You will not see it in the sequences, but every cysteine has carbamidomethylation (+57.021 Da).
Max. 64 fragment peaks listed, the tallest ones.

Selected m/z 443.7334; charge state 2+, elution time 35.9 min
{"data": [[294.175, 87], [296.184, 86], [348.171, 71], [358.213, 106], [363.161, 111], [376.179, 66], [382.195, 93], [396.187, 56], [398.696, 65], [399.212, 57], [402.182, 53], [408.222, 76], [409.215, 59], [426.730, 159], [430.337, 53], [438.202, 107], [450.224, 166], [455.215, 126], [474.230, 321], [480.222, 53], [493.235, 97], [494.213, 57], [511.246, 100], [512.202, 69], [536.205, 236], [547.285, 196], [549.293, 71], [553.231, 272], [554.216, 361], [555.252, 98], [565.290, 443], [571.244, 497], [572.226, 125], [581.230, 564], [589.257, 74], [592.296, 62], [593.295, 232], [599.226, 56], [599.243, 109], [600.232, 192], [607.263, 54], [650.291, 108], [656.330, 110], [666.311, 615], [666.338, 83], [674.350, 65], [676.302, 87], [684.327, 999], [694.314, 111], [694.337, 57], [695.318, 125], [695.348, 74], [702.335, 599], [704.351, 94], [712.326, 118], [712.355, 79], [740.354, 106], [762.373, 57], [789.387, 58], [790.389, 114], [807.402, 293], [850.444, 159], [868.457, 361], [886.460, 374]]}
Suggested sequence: AIIDGVFK with an aluminium ion in place of three protons (+23.958 Da); the site is not settled
Assignment confidence: 90%
Protein match: DNA-binding protein HU (CCNA_02416, A0A0H3CAE3) | Protein positions: 24-31 | Organism: Caulobacter vibrioides
Explained peaks: 684.327: y6-H2O+; 702.335: y6+; 571.244: y5-H2O+; 565.290: a6+; 886.460: precursor+; 593.295: b6+; 572.226: y5-NH3+; 740.354: b7+; 712.355: a7+; 408.222: y7++; 589.257: y5+; 399.212: y7-H2O++; 494.213: b5+

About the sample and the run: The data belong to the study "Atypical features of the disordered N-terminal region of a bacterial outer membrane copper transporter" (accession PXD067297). Sample: Caulobacter vibrioides NA1000. Sample details: strain: NA1000; medium: PYE. Proteolytic enzyme: trypsin. Data acquired on timsTOF Pro.